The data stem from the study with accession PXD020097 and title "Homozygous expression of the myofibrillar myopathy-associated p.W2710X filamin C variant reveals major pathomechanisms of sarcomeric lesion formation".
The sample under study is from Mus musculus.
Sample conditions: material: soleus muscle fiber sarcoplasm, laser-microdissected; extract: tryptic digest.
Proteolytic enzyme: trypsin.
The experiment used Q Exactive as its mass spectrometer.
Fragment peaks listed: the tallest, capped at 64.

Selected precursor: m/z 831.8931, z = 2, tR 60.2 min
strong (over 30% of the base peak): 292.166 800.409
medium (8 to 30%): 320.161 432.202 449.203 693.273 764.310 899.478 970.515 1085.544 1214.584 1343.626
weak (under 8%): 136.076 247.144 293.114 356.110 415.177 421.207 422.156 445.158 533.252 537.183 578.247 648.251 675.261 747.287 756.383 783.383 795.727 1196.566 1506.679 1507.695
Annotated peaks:
- 432.202: y3 +PC(cam)R
- 533.252: y4 +T
- 800.409: y7 +PGL
- 899.478: y8 +V
- 970.515: y9 +A
- 1085.544: y10 +D
- 1214.584: y11 +E
- 1343.626: y12 +E
- 1506.679: y13 +Y
- 320.161: b2 +(cam)-VY
- 449.203: b3 +E
- 578.247: b4 +E
- 693.273: b5 +D
- 764.310: b6 +A
- 415.177: y3-NH3
- 783.383: y7-NH3
- 1196.566: y11-H2O
- 675.261: b5-H2O
- 292.166: a2
- 421.207: a3
- 293.114: internal YE
- 422.156: internal YEE
- 445.158: internal EEDA
- 537.183: internal YEED
- 136.076: Y immonium
Peptide call: (cam)-VYEEDAVPGLTPC(cam)R
ID confidence: very likely, 85%
Also possible: none close
Modified residues: carbamidomethylation on the N-terminus and carbamidomethylation on C13; Elemental formula: C71H111N19O25S; Theoretical neutral mass: 1661.7719 Da; Mass error: -0.2 ppm; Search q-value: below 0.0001; Protein: Cytochrome b-c1 complex subunit 1, mitochondrial (Uqcrc1, Q9CZ13); Precursor neutral mass: 1661.772 Da